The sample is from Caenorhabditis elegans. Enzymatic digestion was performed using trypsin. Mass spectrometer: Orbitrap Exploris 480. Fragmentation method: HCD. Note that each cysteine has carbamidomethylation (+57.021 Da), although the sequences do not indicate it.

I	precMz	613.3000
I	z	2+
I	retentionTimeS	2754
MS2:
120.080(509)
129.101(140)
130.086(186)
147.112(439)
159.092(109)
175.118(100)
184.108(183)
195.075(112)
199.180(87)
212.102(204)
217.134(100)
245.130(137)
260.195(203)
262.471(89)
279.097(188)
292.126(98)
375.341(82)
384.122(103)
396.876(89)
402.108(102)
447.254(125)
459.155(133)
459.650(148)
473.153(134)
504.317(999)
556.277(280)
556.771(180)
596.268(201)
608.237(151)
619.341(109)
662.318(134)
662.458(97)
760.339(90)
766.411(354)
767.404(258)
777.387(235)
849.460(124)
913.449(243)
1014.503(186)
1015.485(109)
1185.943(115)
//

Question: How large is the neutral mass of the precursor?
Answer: Using (m/z − 1.00728) × 2, the mass is 1224.585 Da.

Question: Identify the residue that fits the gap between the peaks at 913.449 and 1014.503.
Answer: Taking the difference yields 101.054, in agreement with threonine (T), residue mass 101.048.

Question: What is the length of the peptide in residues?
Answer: Residue count: 10.

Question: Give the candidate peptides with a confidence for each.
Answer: NPTM[Oxidation]FDPFLK, 99%

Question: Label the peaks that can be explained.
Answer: [(504.317, "y4"), (120.080, "F immonium"), (147.112, "y1"), (766.411, "y6"), (556.277, "y9²⁺"), (913.449, "y7"), (212.102, "b2"), (260.195, "y2"), (1014.503, "y8"), (130.086, "y1-NH3"), (184.108, "a2"), (608.237, "PTM[Oxidation]FD internal"), (129.101, "y1-H2O"), (195.075, "b2-NH3"), (1015.485, "b9-CH4SO"), (619.341, "y5")]

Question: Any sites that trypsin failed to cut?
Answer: No missed sites.